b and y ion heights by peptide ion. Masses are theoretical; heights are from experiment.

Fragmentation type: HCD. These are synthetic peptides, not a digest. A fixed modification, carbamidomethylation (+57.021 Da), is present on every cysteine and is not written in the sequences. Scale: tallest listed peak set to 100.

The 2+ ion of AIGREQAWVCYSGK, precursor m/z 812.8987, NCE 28
* 204.1343 : 50% y2
* 291.1663 : 75% y3
* 454.2296 : 50% y4
* 614.2603 : 100% y5
* 713.3287 : 50% y6
* 720.8381 : 25% y12++
* 726.3893 : 25% b7
* 912.4686 : 50% b8
* 1011.5370 : 100% b9
* 1171.5677 : 50% b10
* 1334.6310 : 25% b11
* 1421.6631 : 25% b12

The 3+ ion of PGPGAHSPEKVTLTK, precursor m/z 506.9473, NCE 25
* 147.1128 : 10% y1
* 155.0815 : 26% b2
* 248.1605 : 8% y2
* 259.1295 : 6% b6++
* 302.6455 : 18% b7++
* 380.1928 : 3% b5
* 415.6932 : 1% b9++
* 458.2791 : 24% y8++
* 462.2922 : 3% y4
* 501.7951 : 17% y9++
* 517.2518 : 12% b6
* 529.2749 : 2% b11++
* 561.3607 : 5% y5
* 570.3246 : 4% y10++
* 579.7988 : 3% b12++
* 604.2838 : 9% b7
* 634.3539 : 8% y12++
* 682.8802 : 92% y13++
* 686.8646 : 10% b14++
* 711.3910 : 100% y14++
* 830.3792 : 2% b9
* 915.5510 : 15% y8
* 1002.5830 : 3% y9

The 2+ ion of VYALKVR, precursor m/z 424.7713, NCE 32
* 175.1190 : 8% y1
* 258.1868 : 4% y4++
* 263.1390 : 17% b2
* 274.1874 : 6% y2
* 293.7054 : 10% y5++
* 334.1761 : 6% b3
* 375.2371 : 24% y6++
* 402.2823 : 18% y3
* 515.3664 : 31% y4
* 586.4035 : 100% y5
* 749.4669 : 35% y6

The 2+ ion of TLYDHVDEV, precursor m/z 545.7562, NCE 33
* 118.0863 : 43% y1
* 215.1390 : 84% b2
* 247.1288 : 5% y2
* 598.2831 : 39% y5
* 713.3101 : 24% y6
* 729.3566 : 13% b6
* 844.3835 : 34% b7
* 876.3734 : 100% y7
* 973.4261 : 23% b8
* 989.4575 : 13% y8

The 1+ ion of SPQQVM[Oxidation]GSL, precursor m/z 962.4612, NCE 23
* 313.1506 : 2% b3
* 423.1908 : 8% y4
* 441.2092 : 38% b4
* 522.2592 : 16% y5
* 540.2776 : 100% b5
* 650.3178 : 18% y6
* 687.3130 : 60% b6
* 744.3345 : 22% b7
* 778.3763 : 24% y7
* 831.3665 : 54% b8
* 875.4291 : 7% y8

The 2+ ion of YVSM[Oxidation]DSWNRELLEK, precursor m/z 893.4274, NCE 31
* 147.1128 : 86% y1
* 263.1390 : 52% b2
* 276.1554 : 82% y2
* 350.1711 : 17% b3
* 389.2395 : 46% y3
* 502.3235 : 26% y4
* 587.8144 : 26% y9++
* 642.7693 : 28% b10++
* 718.8456 : 13% y11++
* 762.3616 : 100% y12++
* 811.8958 : 24% y13++
* 820.3747 : 15% b13++
* 901.5101 : 21% y7
* 1087.5895 : 15% y8
* 1174.6215 : 51% y9
* 1284.5314 : 17% b10
* 1289.6484 : 38% y10
* 1397.6155 : 27% b11
* 1510.6995 : 30% b12
* 1523.7158 : 28% y12
* 1639.7421 : 28% b13

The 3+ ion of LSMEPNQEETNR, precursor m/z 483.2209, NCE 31
* 175.1190 : 98% y1
* 201.1234 : 78% b2
* 289.1619 : 30% y2
* 332.1638 : 17% b3
* 390.2096 : 26% y3
* 461.2065 : 65% b4
* 494.2281 : 57% y8++
* 519.2521 : 100% y4
* 558.2592 : 13% b5
* 648.2947 : 100% y5
* 672.3021 : 15% b6
* 776.3533 : 28% y6
* 890.3962 : 20% y7
* 987.4490 : 28% y8

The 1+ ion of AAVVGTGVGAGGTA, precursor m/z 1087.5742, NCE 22
* 242.1499 : 3% b3
* 341.2183 : 5% b4
* 398.2398 : 6% b5
* 433.2041 : 14% y6
* 499.2875 : 12% b6
* 532.2725 : 24% y7
* 556.3090 : 32% b7
* 589.2940 : 58% y8
* 655.3774 : 100% b8
* 690.3417 : 23% y9
* 712.3988 : 31% b9
* 747.3632 : 91% y10
* 783.4359 : 75% b10
* 840.4574 : 36% b11
* 846.4316 : 52% y11
* 897.4789 : 26% b12
* 945.5000 : 14% y12
* 998.5266 : 60% b13

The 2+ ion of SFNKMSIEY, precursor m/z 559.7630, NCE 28
* 182.0812 : 100% y1
* 235.1077 : 19% b2
* 311.1237 : 11% y2
* 348.1627 : 2% b6++
* 349.1506 : 4% b3
* 424.2078 : 1% y3
* 469.2260 : 3% b8++
* 477.2456 : 7% b4
* 608.2861 : 11% b5
* 695.3181 : 23% b6
* 770.3753 : 6% y6
* 808.4022 : 22% b7
* 884.4182 : 27% y7
* 937.4448 : 17% b8

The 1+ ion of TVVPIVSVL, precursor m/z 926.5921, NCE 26
* 201.1234 : 7% b2
* 231.1703 : 2% y2
* 300.1918 : 11% b3
* 397.2445 : 28% b4
* 417.2708 : 6% y4
* 510.3286 : 26% b5
* 609.3970 : 36% b6
* 627.4076 : 100% y6
* 696.4291 : 17% b7
* 726.4760 : 13% y7
* 795.4974 : 12% b8

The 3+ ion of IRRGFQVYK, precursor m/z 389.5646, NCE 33
* 147.1128 : 32% y1
* 213.6504 : 2% b3++
* 242.1611 : 2% b4++
* 310.1761 : 7% y2
* 315.6954 : 14% b5++
* 379.7246 : 100% b6++
* 429.2589 : 23% b7++
* 510.7905 : 7% b8++
* 758.4420 : 7% b6
* 857.5104 : 3% b7

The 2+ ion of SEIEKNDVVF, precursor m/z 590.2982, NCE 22
* 166.0863 : 58% y1
* 217.0819 : 17% b2
* 265.1547 : 39% y2
* 330.1660 : 4% b3
* 408.6903 : 7% b7++
* 458.2245 : 32% b8++
* 459.2086 : 4% b4
* 482.2609 : 6% y8++
* 507.7588 : 21% b9++
* 587.3035 : 2% b5
* 721.3879 : 4% y6
* 816.3734 : 14% b7
* 850.4305 : 9% y7
* 915.4418 : 100% b8
* 963.5146 : 14% y8
* 1014.5102 : 47% b9

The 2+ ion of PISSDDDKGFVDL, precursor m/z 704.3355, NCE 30
* 132.1019 : 8% y1
* 211.1441 : 100% b2
* 247.1288 : 34% y2
* 298.1761 : 31% b3
* 346.1973 : 6% y3
* 385.2082 : 4% b4
* 458.2064 : 3% b9++
* 500.2351 : 8% b5
* 531.7405 : 12% b10++
* 581.2748 : 12% b11++
* 615.2620 : 7% b6
* 638.7882 : 30% b12++
* 678.3821 : 10% y6
* 730.2890 : 7% b7
* 793.4091 : 9% y7
* 858.3840 : 6% b8
* 908.4360 : 8% y8
* 915.4054 : 5% b9
* 1023.4630 : 7% y9
* 1062.4739 : 13% b10
* 1110.4950 : 16% y10
* 1161.5422 : 12% b11
* 1197.5270 : 96% y11
* 1276.5692 : 2% b12
* 1310.6111 : 15% y12

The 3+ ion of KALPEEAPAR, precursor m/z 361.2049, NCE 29
* 172.1080 : 35% y3++
* 175.1190 : 38% y1
* 200.1394 : 3% b2
* 246.1561 : 20% y2
* 313.2234 : 33% b3
* 343.2088 : 100% y3
* 410.2762 : 15% b4
* 414.2459 : 36% y4
* 539.3188 : 29% b5
* 543.2885 : 21% y5
* 668.3614 : 23% b6
* 672.3311 : 3% y6